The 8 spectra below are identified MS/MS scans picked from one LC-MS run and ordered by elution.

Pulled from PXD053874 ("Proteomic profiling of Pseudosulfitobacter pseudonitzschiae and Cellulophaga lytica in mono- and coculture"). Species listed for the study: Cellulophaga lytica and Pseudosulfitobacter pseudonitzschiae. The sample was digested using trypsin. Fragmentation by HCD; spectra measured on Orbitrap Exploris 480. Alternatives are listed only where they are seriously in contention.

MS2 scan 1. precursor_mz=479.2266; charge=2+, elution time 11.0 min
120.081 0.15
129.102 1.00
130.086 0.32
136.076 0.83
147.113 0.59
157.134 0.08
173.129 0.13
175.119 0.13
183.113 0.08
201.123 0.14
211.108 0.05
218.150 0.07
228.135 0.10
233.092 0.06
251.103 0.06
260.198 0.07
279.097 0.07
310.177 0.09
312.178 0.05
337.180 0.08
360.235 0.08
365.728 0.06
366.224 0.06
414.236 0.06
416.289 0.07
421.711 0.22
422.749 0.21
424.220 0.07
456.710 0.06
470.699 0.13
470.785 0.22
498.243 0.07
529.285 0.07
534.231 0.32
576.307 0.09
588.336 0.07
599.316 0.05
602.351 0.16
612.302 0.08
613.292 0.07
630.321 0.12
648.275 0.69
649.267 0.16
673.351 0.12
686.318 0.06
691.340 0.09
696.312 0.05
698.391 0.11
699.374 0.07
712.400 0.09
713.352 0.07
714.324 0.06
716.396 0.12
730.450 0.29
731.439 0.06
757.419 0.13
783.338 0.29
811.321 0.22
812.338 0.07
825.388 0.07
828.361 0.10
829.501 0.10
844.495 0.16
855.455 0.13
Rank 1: DRFDNYK - confident
Peak assignments:
147.113 → y(1)
310.177 → y(2)
424.220 → y(3)
686.318 → y(5)
421.711 → y(6)^2+
534.231 → b(4)
648.275 → b(5)
129.102 → y(1)-H2O
130.086 → y(1)-NH3
825.388 → y(6)-NH3
120.081 → F immonium
136.076 → Y immonium
Likely co-fragmented peptide: LNKQDVLK (2+, m/z 479.29): b(2) 228.135, y(2) 260.198, b(5) 599.316, y(5) 602.351, y(6) 730.450, y(7) 844.495

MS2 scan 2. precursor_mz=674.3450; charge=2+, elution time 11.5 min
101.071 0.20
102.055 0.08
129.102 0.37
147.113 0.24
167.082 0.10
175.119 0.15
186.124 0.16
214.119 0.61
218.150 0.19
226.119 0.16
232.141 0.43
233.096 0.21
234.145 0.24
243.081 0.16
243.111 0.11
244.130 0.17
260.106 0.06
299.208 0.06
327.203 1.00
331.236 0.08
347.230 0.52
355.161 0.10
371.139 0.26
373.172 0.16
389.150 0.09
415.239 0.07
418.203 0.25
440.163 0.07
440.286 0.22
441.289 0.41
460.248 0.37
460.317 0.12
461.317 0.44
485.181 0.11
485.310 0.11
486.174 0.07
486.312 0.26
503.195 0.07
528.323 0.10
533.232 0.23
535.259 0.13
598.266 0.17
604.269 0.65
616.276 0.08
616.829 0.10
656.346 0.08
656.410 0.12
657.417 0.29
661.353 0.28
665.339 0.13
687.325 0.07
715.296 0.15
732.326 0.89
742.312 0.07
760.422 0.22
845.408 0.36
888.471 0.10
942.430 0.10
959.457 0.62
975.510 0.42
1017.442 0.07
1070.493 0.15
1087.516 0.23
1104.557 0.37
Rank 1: DKESQVSNELAK - confident
Peak assignments:
147.113 → y(1)
218.150 → y(2)
331.236 → y(3)
661.353 → y(6)
760.422 → y(7)
888.471 → y(8)
975.510 → y(9)
1104.557 → y(10)
616.829 → y(11)^2+
244.130 → b(2)
373.172 → b(3)
687.325 → b(6)
1017.442 → b(9)
129.102 → y(1)-H2O
226.119 → b(2)-H2O
355.161 → b(3)-H2O
665.339 → prec-H2O^2+
101.071 → Q immonium
102.055 → E immonium
Likely co-fragmented peptide: EMQNLQADNER (2+, m/z 674.30): y(1) 175.119, b(3) 389.150, y(3) 418.203, b(4) 503.195, y(4) 533.232, y(5) 604.269, b(5) 616.276, y(6) 732.326, y(7) 845.408, y(8) 959.457, y(9) 1087.516

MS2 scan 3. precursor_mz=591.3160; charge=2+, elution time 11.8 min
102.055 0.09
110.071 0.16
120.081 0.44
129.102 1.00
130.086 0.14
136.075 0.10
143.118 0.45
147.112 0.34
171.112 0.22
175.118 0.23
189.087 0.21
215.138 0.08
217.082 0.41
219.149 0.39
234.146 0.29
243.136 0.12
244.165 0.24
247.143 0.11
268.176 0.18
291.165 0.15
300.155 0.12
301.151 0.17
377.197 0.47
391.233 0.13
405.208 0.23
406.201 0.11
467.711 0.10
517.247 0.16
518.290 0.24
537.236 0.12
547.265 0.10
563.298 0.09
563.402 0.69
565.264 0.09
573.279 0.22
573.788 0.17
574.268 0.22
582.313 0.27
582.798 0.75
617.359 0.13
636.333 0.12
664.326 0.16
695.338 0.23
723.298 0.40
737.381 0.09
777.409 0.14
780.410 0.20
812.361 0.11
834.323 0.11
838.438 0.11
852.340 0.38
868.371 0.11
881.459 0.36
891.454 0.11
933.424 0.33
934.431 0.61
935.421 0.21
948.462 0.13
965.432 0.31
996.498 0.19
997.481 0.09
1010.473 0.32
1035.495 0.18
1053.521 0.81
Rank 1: KGDTYVLNGSK - confident
Peak assignments:
147.112 → y(1)
234.146 → y(2)
291.165 → y(3)
405.208 → y(4)
518.290 → y(5)
617.359 → y(6)
780.410 → y(7)
881.459 → y(8)
996.498 → y(9)
1053.521 → y(10)
301.151 → b(3)
565.264 → b(5)
664.326 → b(6)
777.409 → b(7)
891.454 → b(8)
948.462 → b(9)
1035.495 → b(10)
129.102 → y(1)-H2O
130.086 → y(1)-NH3
636.333 → a(6)
582.313 → prec-H2O^2+
582.798 → prec-NH3^2+
136.075 → Y immonium

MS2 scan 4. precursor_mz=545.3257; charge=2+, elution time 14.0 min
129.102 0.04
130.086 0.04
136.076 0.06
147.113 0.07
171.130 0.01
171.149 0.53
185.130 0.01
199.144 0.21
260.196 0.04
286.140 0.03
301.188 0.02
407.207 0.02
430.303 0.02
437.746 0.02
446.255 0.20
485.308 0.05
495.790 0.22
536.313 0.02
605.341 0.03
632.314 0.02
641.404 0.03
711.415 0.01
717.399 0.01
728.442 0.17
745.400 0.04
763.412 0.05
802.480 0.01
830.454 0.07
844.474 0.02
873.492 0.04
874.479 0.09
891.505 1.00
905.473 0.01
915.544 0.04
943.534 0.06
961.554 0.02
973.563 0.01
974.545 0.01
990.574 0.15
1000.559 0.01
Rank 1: VVYSRPQLK - confident
Peak assignments:
147.113 → y(1)
260.196 → y(2)
485.308 → y(4)
641.404 → y(5)
728.442 → y(6)
891.505 → y(7)
446.255 → y(7)^2+
990.574 → y(8)
495.790 → y(8)^2+
199.144 → b(2)
605.341 → b(5)
830.454 → b(7)
943.534 → b(8)
129.102 → y(1)-H2O
130.086 → y(1)-NH3
711.415 → y(6)-NH3
873.492 → y(7)-H2O
874.479 → y(7)-NH3
437.746 → y(7)-NH3^2+
171.149 → a(2)
915.544 → a(8)
407.207 → int YSR
136.076 → Y immonium

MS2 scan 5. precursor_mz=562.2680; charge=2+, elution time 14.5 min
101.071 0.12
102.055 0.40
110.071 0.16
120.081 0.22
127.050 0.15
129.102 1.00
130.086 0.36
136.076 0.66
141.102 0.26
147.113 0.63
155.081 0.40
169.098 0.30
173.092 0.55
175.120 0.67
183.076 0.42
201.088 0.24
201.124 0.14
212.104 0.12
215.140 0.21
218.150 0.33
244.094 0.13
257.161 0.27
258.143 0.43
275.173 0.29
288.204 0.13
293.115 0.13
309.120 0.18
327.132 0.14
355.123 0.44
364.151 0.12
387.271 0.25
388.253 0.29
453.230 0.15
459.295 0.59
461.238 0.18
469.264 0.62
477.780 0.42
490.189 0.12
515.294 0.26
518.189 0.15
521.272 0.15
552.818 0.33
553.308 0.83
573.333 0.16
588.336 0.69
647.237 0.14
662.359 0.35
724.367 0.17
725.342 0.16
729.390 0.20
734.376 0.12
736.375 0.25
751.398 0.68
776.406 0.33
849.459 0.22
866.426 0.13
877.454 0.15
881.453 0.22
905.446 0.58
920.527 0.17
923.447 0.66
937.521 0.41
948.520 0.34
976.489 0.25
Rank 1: EAGDYEALQK - confident
Peak assignments:
147.113 → y(1)
275.173 → y(2)
388.253 → y(3)
459.295 → y(4)
588.336 → y(5)
751.398 → y(6)
866.426 → y(7)
923.447 → y(8)
201.088 → b(2)
129.102 → y(1)-H2O
130.086 → y(1)-NH3
257.161 → y(2)-H2O
258.143 → y(2)-NH3
734.376 → y(6)-NH3
905.446 → y(8)-H2O
183.076 → b(2)-H2O
355.123 → b(4)-H2O
518.189 → b(5)-H2O
647.237 → b(6)-H2O
102.055 → a(1)
173.092 → a(2)
244.094 → int AGD
293.115 → int YE
364.151 → int YEA
101.071 → Q immonium
136.076 → Y immonium

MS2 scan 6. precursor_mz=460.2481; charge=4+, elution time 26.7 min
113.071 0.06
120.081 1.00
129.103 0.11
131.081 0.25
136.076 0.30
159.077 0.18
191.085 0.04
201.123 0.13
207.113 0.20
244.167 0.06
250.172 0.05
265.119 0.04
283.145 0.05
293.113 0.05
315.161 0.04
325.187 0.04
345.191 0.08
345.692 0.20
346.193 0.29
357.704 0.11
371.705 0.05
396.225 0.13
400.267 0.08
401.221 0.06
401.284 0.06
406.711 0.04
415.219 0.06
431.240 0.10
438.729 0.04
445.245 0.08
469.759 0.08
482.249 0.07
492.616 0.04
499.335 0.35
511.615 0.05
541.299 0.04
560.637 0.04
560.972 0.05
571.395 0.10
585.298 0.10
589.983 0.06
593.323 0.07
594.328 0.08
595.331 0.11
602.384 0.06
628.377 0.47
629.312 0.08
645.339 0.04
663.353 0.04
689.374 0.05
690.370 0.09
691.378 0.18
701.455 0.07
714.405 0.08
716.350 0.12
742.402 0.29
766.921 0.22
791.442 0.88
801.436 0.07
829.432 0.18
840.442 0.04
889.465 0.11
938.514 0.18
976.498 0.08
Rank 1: ASFNRPNLFYEVRPK - confident
Peak assignments:
244.167 → y(2)
400.267 → y(3)
499.335 → y(4)
250.172 → y(4)^2+
628.377 → y(5)
791.442 → y(6)
396.225 → y(6)^2+
938.514 → y(7)
469.759 → y(7)^2+
766.921 → y(12)^2+
511.615 → y(12)^3+
560.637 → y(13)^3+
159.077 → b(2)
129.103 → y(1)-H2O
131.081 → a(2)
265.119 → int YE-CO
293.113 → int YE
325.187 → int PNL
482.249 → int NRPN
120.081 → F immonium
136.076 → Y immonium
560.972 → y(13)^3+ isotope

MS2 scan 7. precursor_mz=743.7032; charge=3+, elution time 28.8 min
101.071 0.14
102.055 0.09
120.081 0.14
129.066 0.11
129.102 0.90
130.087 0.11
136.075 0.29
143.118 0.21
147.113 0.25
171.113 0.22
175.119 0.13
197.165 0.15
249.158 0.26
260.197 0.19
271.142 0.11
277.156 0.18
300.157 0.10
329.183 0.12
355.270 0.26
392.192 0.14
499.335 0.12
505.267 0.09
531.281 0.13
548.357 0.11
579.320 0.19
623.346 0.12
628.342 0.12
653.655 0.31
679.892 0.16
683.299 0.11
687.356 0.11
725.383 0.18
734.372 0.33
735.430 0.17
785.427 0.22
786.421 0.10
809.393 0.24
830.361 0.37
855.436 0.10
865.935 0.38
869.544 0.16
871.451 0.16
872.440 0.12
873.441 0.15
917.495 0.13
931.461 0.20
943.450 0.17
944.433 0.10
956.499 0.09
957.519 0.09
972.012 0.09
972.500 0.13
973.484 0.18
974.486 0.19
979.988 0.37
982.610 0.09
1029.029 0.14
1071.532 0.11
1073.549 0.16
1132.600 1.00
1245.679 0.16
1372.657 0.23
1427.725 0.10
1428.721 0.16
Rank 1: VGNPMLEDTDMGPKVNAAELK - fairly confident
Peak assignments:
147.113 → y(1)
260.197 → y(2)
579.320 → y(11)^2+
687.356 → y(13)^2+
809.393 → y(15)^2+
865.935 → y(16)^2+
931.461 → y(17)^2+
979.988 → y(18)^2+
653.655 → y(18)^3+
271.142 → b(3)
130.087 → y(1)-NH3
129.102 → a(2)
102.055 → E immonium

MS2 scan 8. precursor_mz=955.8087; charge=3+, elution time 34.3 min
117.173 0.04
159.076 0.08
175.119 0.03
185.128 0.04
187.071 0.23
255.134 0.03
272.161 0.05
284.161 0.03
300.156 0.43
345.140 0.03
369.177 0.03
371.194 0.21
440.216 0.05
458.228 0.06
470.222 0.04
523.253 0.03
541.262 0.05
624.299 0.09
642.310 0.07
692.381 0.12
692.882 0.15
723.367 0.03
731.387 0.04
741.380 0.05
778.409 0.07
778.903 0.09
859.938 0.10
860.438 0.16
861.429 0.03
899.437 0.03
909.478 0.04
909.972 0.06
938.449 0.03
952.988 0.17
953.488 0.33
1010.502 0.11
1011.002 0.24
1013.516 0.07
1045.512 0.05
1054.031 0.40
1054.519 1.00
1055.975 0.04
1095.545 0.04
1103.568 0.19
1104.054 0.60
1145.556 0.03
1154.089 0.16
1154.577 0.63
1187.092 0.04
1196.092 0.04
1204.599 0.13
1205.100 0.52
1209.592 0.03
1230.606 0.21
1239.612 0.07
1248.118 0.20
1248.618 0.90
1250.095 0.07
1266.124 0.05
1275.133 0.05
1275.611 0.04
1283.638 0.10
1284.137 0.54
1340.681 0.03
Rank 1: DALASTTVSDSVYGDLTRPGQPMSIGAR - confident
Peak assignments:
175.119 → y(1)
731.387 → y(7)
1013.516 → y(10)
692.381 → y(13)^2+
778.409 → y(15)^2+
859.938 → y(16)^2+
909.478 → y(17)^2+
952.988 → y(18)^2+
1010.502 → y(19)^2+
1054.031 → y(20)^2+
1154.089 → y(22)^2+
1204.599 → y(23)^2+
1248.118 → y(24)^2+
1283.638 → y(25)^2+
187.071 → b(2)
300.156 → b(3)
371.194 → b(4)
458.228 → b(5)
899.437 → y(9)-NH3
1045.512 → y(20)-NH3^2+
1145.556 → y(22)-NH3^2+
1196.092 → y(23)-NH3^2+
1239.612 → y(24)-NH3^2+
1275.133 → y(25)-NH3^2+
440.216 → b(5)-H2O
541.262 → b(6)-H2O
642.310 → b(7)-H2O
741.380 → b(8)-H2O
159.076 → a(2)
272.161 → a(3)
692.882 → y(13)^2+ isotope
860.438 → y(16)^2+ isotope
909.972 → y(17)^2+ isotope
953.488 → y(18)^2+ isotope
1011.002 → y(19)^2+ isotope